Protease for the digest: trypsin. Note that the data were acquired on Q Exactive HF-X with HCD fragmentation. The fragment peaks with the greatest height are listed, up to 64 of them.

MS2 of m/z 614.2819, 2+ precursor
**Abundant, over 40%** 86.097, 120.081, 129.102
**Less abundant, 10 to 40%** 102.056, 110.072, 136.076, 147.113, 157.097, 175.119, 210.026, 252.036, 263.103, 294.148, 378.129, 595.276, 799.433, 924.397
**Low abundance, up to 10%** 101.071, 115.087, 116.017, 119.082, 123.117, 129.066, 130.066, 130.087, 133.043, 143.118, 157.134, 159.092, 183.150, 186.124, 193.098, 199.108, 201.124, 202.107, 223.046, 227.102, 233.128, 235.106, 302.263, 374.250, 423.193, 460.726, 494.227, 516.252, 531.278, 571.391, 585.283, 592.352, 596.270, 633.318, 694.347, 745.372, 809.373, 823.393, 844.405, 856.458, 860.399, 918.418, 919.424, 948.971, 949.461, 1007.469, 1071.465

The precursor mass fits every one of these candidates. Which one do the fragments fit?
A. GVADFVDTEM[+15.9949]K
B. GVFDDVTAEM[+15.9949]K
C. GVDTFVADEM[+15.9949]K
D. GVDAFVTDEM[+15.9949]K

B (GVFDDVTAEM[+15.9949]K).

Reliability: very high
Interpreted peaks:
Imm-E: 102.056
Imm-F: 120.081
a2: 129.102
y1-NH3: 130.087
y1: 147.113
b2: 157.097
int(VT): 201.124
int(FD-CO): 235.106
int(FD): 263.103
y2: 294.148
int(FDD): 378.129
y3: 423.193
y4: 494.227
y5-CH4SO: 531.278
y5: 595.276
y6: 694.347
y7-CH4SO: 745.372
y7: 809.373
y8-CH4SO: 860.399
y8: 924.397
y9-CH4SO: 1007.469
y9: 1071.465